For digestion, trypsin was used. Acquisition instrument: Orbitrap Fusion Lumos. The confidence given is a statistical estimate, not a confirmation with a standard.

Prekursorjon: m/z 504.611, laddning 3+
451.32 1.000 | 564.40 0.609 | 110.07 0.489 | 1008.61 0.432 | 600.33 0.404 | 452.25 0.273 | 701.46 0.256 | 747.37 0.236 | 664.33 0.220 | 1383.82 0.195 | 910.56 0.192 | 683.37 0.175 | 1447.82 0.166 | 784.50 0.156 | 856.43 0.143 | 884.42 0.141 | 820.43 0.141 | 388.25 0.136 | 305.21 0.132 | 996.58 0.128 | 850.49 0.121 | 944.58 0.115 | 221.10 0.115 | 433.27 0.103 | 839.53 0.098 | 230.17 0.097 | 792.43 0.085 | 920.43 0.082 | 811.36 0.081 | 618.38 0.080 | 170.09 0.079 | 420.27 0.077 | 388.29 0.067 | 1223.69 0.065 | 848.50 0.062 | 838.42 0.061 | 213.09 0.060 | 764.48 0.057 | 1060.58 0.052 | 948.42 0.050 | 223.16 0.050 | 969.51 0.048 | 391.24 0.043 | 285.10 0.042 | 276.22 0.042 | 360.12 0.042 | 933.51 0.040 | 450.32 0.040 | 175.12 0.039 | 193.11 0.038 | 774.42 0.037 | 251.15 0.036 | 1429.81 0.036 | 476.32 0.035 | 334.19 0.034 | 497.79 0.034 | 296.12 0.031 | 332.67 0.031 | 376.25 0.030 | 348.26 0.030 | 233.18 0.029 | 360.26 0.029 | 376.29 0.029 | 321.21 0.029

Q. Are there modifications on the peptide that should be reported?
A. Yes, a TMTpro tag on the N-terminus, oxidation on M1, oxidation on M4 and a TMTpro tag on K7.

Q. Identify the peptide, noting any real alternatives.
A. [+304.2071]-M[+15.9949]PDM[+15.9949]HIK[+304.2071]
Certainty: 99%
Close rivals: nothing close

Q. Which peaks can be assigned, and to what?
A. immonium H 110.07, intact tag 305.21, internal PDM[+15.9949] 360.12, y1 451.32, b1 452.25, y2 564.40, b3-64 600.33, b3 664.33, y3 701.46, b4-64 747.37, y4-64 784.50, b4 811.36, y4 848.50, b5-64 884.42, a5 920.43, b5 948.42, y6-64 996.58, y6 1060.58

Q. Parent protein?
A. AHNAK nucleoprotein (Ahnak, E9Q616), residues 4227 to 4233.

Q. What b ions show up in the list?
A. b1, b3, b4 and b5.

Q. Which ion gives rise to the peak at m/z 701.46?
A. The ion observed at m/z 701.46 is y3. It represents the last 3 residues (HIK), charge 1+.

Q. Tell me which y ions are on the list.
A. y1, y2, y3, y4 and y6.